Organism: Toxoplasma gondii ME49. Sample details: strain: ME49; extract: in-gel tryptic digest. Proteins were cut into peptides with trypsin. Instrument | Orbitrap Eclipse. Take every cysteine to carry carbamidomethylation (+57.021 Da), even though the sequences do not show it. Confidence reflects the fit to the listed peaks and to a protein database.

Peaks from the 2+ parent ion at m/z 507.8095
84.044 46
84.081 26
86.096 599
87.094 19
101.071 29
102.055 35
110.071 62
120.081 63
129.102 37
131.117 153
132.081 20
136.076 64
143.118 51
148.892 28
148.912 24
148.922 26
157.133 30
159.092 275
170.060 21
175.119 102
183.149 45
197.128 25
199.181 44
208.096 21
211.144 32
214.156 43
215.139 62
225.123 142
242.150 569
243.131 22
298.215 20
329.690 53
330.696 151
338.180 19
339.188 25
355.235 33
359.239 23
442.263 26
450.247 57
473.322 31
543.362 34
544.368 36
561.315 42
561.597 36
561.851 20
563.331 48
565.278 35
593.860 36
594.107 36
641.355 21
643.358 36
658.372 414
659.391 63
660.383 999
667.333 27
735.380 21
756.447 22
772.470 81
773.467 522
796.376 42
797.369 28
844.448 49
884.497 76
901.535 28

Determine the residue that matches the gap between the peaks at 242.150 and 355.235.
The two peaks differ by 113.085; this matches leucine or isoleucine (L/I), residue mass 113.084.

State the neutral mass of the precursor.
Computed: 1013.604 Da. Method: (m/z − 1.00728) × 2.

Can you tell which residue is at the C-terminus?
Arginine, written R.

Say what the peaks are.
175.119 -> y1 +R | 450.247 -> y4 +AGF | 563.331 -> y5 +L | 660.383 -> y6 +P | 330.696 -> y6^2 | 773.467 -> y7 +L | 901.535 -> y8 +Q | 242.150 -> b2 +LQ | 355.235 -> b3 +L | 643.358 -> y6-17 | 756.447 -> y7-17 | 884.497 -> y8-17 | 225.123 -> b2-17 | 214.156 -> a2 | 183.149 -> int. LP-28 | 211.144 -> int. LP | 84.044 -> immonium Q-17 | 86.096 -> immonium L/I | 101.071 -> immonium Q | 120.081 -> immonium F

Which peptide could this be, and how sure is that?
  LQLPLAGFR: almost certain, 99%

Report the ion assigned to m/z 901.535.
That's y8 at m/z 901.535, in other words the last 8 residues (QLPLAGFR), charge 1+.

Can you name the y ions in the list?
y1, y4, y5, y6, y7 and y8.

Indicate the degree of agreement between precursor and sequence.
The m/z calculates to 507.8084, so the error is +2.2 ppm.

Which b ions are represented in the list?
b2 and b3.